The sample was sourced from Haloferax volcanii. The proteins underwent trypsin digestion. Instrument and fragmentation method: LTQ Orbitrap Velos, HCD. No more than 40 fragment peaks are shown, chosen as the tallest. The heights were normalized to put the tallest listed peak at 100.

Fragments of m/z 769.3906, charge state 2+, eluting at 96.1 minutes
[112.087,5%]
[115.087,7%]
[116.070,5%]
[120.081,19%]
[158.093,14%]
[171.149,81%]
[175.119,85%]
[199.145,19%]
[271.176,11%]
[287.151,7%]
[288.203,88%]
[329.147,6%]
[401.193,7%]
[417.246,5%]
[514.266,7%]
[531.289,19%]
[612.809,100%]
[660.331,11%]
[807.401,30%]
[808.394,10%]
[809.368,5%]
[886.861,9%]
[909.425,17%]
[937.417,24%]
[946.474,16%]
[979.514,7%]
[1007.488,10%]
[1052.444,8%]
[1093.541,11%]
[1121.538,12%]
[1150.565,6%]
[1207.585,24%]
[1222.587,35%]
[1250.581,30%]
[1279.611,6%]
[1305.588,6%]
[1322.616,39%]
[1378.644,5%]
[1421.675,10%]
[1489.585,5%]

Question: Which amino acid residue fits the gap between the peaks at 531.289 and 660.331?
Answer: The gap is 129.042, which matches glutamate (E), residue mass 129.043.

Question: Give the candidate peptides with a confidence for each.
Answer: VVDGGFRFENEIR (confident, 99%)

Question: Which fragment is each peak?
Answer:
612.809  y10++
288.203  y2
175.119  y1
171.149  a2
1322.616  y11-NH3
1222.587  a11
807.401  y6
1250.581  b11
1207.585  y10-NH3
199.145  b2
120.081  immonium F
531.289  y4
946.474  y7-NH3
158.093  y1-NH3
1121.538  b10
1093.541  y8-NH3
660.331  y5
271.176  y2-NH3
1007.488  b9
1421.675  y12-NH3
514.266  y4-NH3
329.147  internal-VDGG
1150.565  y9-NH3
417.246  y3
112.087  immonium R-NH3